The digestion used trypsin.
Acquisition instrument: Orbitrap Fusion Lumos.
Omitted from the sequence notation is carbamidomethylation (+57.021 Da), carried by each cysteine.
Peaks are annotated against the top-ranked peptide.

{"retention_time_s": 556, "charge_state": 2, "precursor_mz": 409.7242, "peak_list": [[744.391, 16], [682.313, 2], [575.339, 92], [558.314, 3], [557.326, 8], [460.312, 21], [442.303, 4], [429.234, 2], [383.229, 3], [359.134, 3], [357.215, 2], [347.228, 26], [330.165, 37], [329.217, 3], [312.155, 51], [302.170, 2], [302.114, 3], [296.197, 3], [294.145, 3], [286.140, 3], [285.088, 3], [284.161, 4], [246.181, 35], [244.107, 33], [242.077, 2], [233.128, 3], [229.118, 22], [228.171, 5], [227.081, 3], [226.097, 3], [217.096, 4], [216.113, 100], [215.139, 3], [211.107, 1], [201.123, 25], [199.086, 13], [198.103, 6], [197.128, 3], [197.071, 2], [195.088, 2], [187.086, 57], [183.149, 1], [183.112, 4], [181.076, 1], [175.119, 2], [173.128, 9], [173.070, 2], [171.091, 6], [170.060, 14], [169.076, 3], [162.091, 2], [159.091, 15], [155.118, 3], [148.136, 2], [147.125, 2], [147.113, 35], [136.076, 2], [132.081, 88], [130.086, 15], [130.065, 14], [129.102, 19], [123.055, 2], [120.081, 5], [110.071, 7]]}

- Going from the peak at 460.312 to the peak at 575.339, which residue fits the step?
  The spacing comes out at 115.027. That corresponds to aspartate (D), residue mass 115.027.

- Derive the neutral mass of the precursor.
  It comes to 817.434 Da, via (m/z − 1.00728) × 2.

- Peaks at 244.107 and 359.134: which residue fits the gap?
  A difference of 115.027 is observed; it matches aspartate (D), residue mass 115.027.

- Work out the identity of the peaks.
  {"y(1) +K": 147.113, "y(2) +V": 246.181, "y(3) +T": 347.228, "y(4) +L": 460.312, "y(5) +D": 575.339, "b(2) +GW": 244.107, "b(3) +D": 359.134, "y(1)-H2O": 129.102, "y(1)-NH3": 130.086, "y(2)-H2O": 228.171, "y(3)-H2O": 329.217, "y(4)-H2O": 442.303, "y(5)-H2O": 557.326, "y(5)-NH3": 558.314, "y(6)-NH3": 744.391, "b(2)-H2O": 226.097, "a(2)": 216.113, "int. TV-CO": 173.128, "int. TV-H2O": 183.112, "int. LT-H2O": 197.128, "int. TV": 201.123, "int. LT": 215.139, "int. DL": 229.118, "int. WD": 302.114, "int. DLT-H2O": 312.155, "int. DLT": 330.165, "int. DLTV": 429.234, "immonium W": 159.091}

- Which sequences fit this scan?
  GWDLTVK [0.99]